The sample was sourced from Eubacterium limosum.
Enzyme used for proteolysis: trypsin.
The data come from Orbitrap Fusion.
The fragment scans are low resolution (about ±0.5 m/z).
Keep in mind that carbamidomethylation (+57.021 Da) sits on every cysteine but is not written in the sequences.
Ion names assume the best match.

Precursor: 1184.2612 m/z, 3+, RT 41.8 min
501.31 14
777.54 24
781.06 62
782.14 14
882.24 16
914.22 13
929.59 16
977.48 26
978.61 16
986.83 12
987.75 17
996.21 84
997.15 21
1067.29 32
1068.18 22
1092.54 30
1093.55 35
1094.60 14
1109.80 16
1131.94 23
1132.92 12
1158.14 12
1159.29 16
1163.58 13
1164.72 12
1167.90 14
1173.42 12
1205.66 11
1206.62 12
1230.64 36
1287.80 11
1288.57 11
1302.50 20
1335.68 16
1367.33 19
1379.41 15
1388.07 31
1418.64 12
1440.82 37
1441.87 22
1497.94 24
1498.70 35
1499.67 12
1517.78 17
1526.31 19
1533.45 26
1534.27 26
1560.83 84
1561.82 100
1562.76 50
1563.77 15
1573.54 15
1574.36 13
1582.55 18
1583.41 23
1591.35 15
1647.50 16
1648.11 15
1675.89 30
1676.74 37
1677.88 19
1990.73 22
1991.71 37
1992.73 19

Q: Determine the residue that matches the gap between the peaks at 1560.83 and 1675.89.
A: It works out to 115.06, which fits aspartate (D) (residue mass 115.03).

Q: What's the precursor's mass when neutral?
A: 3549.762 Da, from (m/z − 1.00728) × 3.

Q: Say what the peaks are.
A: y(4) (501.31), y(6) +YL (777.54), y(8) +SI (977.48), y(9) +D (1092.54), y(10) +I (1205.66), y(13) +PEE (1560.83), y(13)^2+ (781.06), y(14) +D (1675.89), y(18)^2+ (1067.29), y(19)^2+ +E (1131.94), y(22)^2+ +EVL (1302.50), y(25)^2+ +DFE (1497.94), y(26)^2+ +A (1533.45), y(28)^2+ +NN (1647.50), b(13) (1418.64), b(16)^2+ +KTD (882.24), b(18) +LD (1990.73), b(18)^2+ (996.21), b(21)^2+ +PEE (1173.42), b(23)^2+ +ID (1287.80), b(25)^2+ +SI (1388.07), b(28)^2+ +YLL (1582.55), b(17)-18^2+ (929.59), y(8) isotope (978.61), y(13) isotope (1561.82), y(14) isotope (1676.74)

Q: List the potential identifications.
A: GSLNNADFEEVLEKTDLDPEEIDSIYLLLQK
How sure: confident
Next best: none